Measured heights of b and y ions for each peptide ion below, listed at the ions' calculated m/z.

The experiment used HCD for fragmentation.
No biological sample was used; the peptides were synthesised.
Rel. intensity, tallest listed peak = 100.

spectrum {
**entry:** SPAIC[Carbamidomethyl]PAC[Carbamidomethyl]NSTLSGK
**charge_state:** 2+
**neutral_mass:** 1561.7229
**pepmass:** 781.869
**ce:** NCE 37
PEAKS
m=256.129;h=100 <b(3)>
m=185.092;h=41 <b(2)>
m=1034.494;h=32 <y(10)>
m=291.166;h=15 <y(3)>
m=369.213;h=14 <b(4)>
m=1194.524;h=13 <y(11)>
m=866.404;h=9 <y(8)>
m=592.330;h=8 <y(6)>
m=706.373;h=7 <y(7)>
m=204.134;h=7 <y(2)>
m=404.250;h=7 <y(4)>
m=937.441;h=6 <y(9)>
m=505.298;h=6 <y(5)>
m=517.750;h=4 <y(10)++>
m=529.244;h=3 <b(5)>
m=147.113;h=3 <y(1)>
m=1307.608;h=3 <y(12)>
m=597.766;h=3 <y(11)++>
m=1378.645;h=2 <y(13)>
m=697.334;h=1 <b(7)>
m=857.364;h=1 <b(8)>
m=1159.487;h=1 <b(11)>
}

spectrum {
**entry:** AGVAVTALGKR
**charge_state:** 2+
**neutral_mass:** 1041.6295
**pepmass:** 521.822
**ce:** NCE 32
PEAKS
m=645.404;h=100 <y(6)>
m=744.473;h=56 <y(7)>
m=815.510;h=48 <y(8)>
m=228.134;h=42 <b(3)>
m=299.171;h=42 <b(4)>
m=175.119;h=32 <y(1)>
m=408.259;h=30 <y(8)++>
m=544.357;h=27 <y(5)>
m=457.793;h=11 <y(9)++>
m=360.235;h=10 <y(3)>
m=473.319;h=10 <y(4)>
m=486.303;h=9 <y(10)++>
m=372.740;h=9 <y(7)++>
m=323.206;h=6 <y(6)++>
m=398.240;h=6 <b(5)>
m=129.066;h=4 <b(2)>
}

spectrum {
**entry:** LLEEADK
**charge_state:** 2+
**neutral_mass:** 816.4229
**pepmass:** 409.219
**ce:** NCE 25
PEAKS
m=591.262;h=100 <y(5)>
m=704.346;h=49 <y(6)>
m=227.175;h=24 <b(2)>
m=462.219;h=11 <y(4)>
m=333.177;h=9 <y(3)>
m=262.140;h=6 <y(2)>
m=147.113;h=4 <y(1)>
m=352.677;h=3 <y(6)++>
m=356.218;h=1 <b(3)>
m=485.261;h=1 <b(4)>
m=556.298;h=1 <b(5)>
m=671.325;h=1 <b(6)>
}

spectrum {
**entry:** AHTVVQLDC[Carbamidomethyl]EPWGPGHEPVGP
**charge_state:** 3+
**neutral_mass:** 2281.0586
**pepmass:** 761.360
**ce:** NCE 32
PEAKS
m=173.092;h=100 <y(2)>
m=116.071;h=51 <y(1)>
m=209.103;h=33 <b(2)>
m=508.288;h=29 <b(5)>
m=636.346;h=29 <b(6)>
m=310.151;h=26 <b(3)>
m=846.410;h=21 <y(9)>
m=1129.542;h=20 <y(11)>
m=409.219;h=20 <b(4)>
m=1153.531;h=20 <b(10)>
m=864.457;h=20 <b(8)>
m=789.389;h=17 <y(8)>
m=957.434;h=17 <b(17)++>
m=749.430;h=14 <b(7)>
m=369.213;h=13 <y(4)>
m=1024.488;h=8 <b(9)>
m=1032.490;h=8 <y(10)>
m=565.275;h=7 <y(11)++>
m=318.677;h=4 <b(6)++>
m=1436.663;h=3 <b(12)>
m=1055.494;h=3 <b(19)++>
m=432.732;h=3 <b(8)++>
m=635.315;h=3 <y(6)>
m=498.256;h=2 <y(5)>
m=272.160;h=2 <y(3)>
m=375.219;h=2 <b(7)++>
m=1493.684;h=2 <b(13)>
m=692.336;h=2 <y(7)>
m=1005.960;h=2 <b(18)++>
}

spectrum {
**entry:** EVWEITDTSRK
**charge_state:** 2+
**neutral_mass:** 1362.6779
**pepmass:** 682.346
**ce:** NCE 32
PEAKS
m=707.368;h=100 <y(6)>
m=820.452;h=81 <y(7)>
m=949.495;h=58 <y(8)>
m=568.291;h=50 <y(9)++>
m=1135.574;h=39 <y(9)>
m=491.294;h=32 <y(4)>
m=606.321;h=25 <y(5)>
m=544.240;h=24 <b(4)>
m=415.198;h=17 <b(3)>
m=229.118;h=16 <b(2)>
m=410.730;h=5 <y(7)++>
m=390.246;h=5 <y(3)>
m=475.251;h=5 <y(8)++>
m=617.825;h=5 <y(10)++>
m=657.324;h=3 <b(5)>
m=303.214;h=2 <y(2)>
m=147.113;h=2 <y(1)>
m=354.188;h=1 <y(6)++>
m=1217.580;h=1 <b(10)>
m=758.372;h=1 <b(6)>
m=1234.643;h=1 <y(10)>
m=609.293;h=1 <b(10)++>
m=873.399;h=1 <b(7)>
}

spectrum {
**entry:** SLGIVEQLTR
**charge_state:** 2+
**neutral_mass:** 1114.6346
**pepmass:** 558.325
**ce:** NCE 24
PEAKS
m=745.420;h=100 <y(6)>
m=915.526;h=86 <y(8)>
m=646.352;h=40 <y(5)>
m=258.145;h=35 <b(3)>
m=201.123;h=33 <b(2)>
m=371.229;h=22 <b(4)>
m=517.309;h=11 <y(4)>
m=276.167;h=9 <y(2)>
m=858.504;h=9 <y(7)>
m=458.267;h=7 <y(8)++>
m=470.297;h=7 <b(5)>
m=373.214;h=5 <y(6)++>
m=175.119;h=5 <y(1)>
m=389.251;h=4 <y(3)>
m=429.756;h=3 <y(7)++>
m=727.398;h=2 <b(7)>
m=514.809;h=2 <y(9)++>
m=840.483;h=2 <b(8)>
m=599.340;h=1 <b(6)>
m=941.530;h=1 <b(9)>
}

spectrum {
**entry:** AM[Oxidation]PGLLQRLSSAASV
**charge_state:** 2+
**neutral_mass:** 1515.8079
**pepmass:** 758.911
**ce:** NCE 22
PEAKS
m=649.875;h=100 <y(13)++>
m=656.856;h=43 <b(13)++>
m=700.372;h=25 <b(14)++>
m=219.080;h=21 <b(2)>
m=1298.743;h=17 <y(13)>
m=621.337;h=15 <b(12)++>
m=205.118;h=7 <y(2)>
m=1031.584;h=6 <y(10)>
m=486.238;h=5 <b(5)>
m=434.225;h=5 <y(5)>
m=276.155;h=5 <y(3)>
m=1083.598;h=4 <b(10)>
m=918.500;h=4 <y(9)>
m=599.322;h=4 <b(6)>
m=996.566;h=4 <b(9)>
m=521.257;h=3 <y(6)>
m=1241.667;h=3 <b(12)>
m=347.193;h=3 <y(4)>
m=1312.704;h=3 <b(13)>
m=790.442;h=3 <y(8)>
m=373.154;h=2 <b(4)>
m=1170.630;h=2 <b(11)>
m=585.819;h=2 <b(11)++>
m=634.341;h=2 <y(7)>
m=883.482;h=1 <b(8)>
m=1144.668;h=1 <y(11)>
m=542.303;h=1 <b(10)++>
m=723.393;h=1 <y(14)++>
m=118.086;h=1 <y(1)>
m=1201.690;h=1 <y(12)>
m=498.787;h=1 <b(9)++>
m=316.133;h=1 <b(3)>
}

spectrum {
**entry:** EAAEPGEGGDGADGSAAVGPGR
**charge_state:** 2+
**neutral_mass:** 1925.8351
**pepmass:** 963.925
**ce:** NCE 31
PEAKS
m=763.845;h=100 <y(18)++>
m=1526.683;h=29 <y(18)>
m=386.215;h=25 <y(4)>
m=771.411;h=18 <y(9)>
m=1243.566;h=16 <y(15)>
m=1014.496;h=15 <y(12)>
m=201.087;h=15 <b(2)>
m=272.124;h=9 <b(3)>
m=886.438;h=8 <y(10)>
m=485.283;h=7 <y(5)>
m=1186.545;h=6 <y(14)>
m=1429.630;h=5 <y(17)>
m=401.167;h=4 <b(4)>
m=556.320;h=4 <y(6)>
m=329.193;h=4 <y(3)>
m=1129.523;h=4 <y(13)>
m=1372.609;h=3 <y(16)>
m=627.357;h=3 <y(7)>
m=957.475;h=3 <y(11)>
m=714.389;h=2 <y(8)>
m=684.284;h=2 <b(7)>
m=828.366;h=2 <y(19)++>
m=175.119;h=1 <y(1)>
m=555.241;h=1 <b(6)>
m=715.319;h=1 <y(17)++>
m=741.305;h=1 <b(8)>
m=1655.726;h=1 <y(19)>
m=232.140;h=1 <y(2)>
m=686.808;h=1 <y(16)++>
m=1541.635;h=1 <b(18)>
m=798.326;h=1 <b(9)>
m=498.219;h=1 <b(5)>
}

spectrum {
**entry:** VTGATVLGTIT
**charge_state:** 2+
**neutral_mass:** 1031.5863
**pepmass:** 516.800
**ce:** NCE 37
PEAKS
m=120.066;h=100 <y(1)>
m=201.123;h=72 <b(2)>
m=233.150;h=39 <y(2)>
m=529.298;h=30 <b(6)>
m=430.230;h=25 <b(5)>
m=329.182;h=21 <b(4)>
m=642.382;h=10 <b(7)>
}

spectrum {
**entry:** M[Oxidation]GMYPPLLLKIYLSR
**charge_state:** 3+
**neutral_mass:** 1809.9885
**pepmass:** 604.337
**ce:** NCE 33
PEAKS
m=656.921;h=100 <y(11)++>
m=336.105;h=25 <b(3)>
m=651.382;h=21 <y(5)>
m=608.395;h=20 <y(10)++>
m=205.064;h=19 <b(2)>
m=1215.782;h=18 <y(10)>
m=738.453;h=15 <y(12)++>
m=779.477;h=15 <y(6)>
m=892.561;h=15 <y(7)>
m=538.298;h=13 <y(4)>
m=1005.646;h=7 <y(8)>
m=175.119;h=6 <y(1)>
m=390.242;h=4 <y(6)++>
m=1118.730;h=3 <y(9)>
m=1312.835;h=3 <y(11)>
m=832.484;h=3 <y(14)++>
m=375.235;h=2 <y(3)>
m=559.868;h=2 <y(9)++>
m=503.326;h=2 <y(8)++>
m=806.358;h=2 <b(7)>
m=596.221;h=2 <b(5)>
m=499.168;h=2 <b(4)>
m=446.784;h=1 <y(7)++>
m=262.151;h=1 <y(2)>
}